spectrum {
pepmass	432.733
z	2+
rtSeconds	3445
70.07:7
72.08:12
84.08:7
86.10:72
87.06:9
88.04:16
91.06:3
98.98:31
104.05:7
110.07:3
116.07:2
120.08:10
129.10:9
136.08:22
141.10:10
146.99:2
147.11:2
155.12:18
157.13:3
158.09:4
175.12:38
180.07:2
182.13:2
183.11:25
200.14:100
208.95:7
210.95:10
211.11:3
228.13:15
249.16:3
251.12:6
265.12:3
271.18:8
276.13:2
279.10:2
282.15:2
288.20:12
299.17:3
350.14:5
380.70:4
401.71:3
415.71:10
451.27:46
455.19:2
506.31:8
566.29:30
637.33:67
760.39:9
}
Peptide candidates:
1. NLADYLR: 99%
Matched intensity: 67%
Neutral mass: 863.451 Da
Interpreted peaks:
Imm-L/I	86.10
a1	87.06
Imm-D	88.04
Imm-Y	136.08
y1-NH3	158.09
y1	175.12
a2	200.14
b2-NH3	211.11
b2	228.13
a3	271.18
int DY	279.10
b3-NH3	282.15
y2	288.20
b3	299.17
int ADY	350.14
y3	451.27
y4	566.29
y5	637.33

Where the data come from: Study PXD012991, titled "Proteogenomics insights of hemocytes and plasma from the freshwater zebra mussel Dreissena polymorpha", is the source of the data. The biological source of the sample is Dreissena polymorpha. Digestion of the proteins employed trypsin. MS instrument: Q Exactive.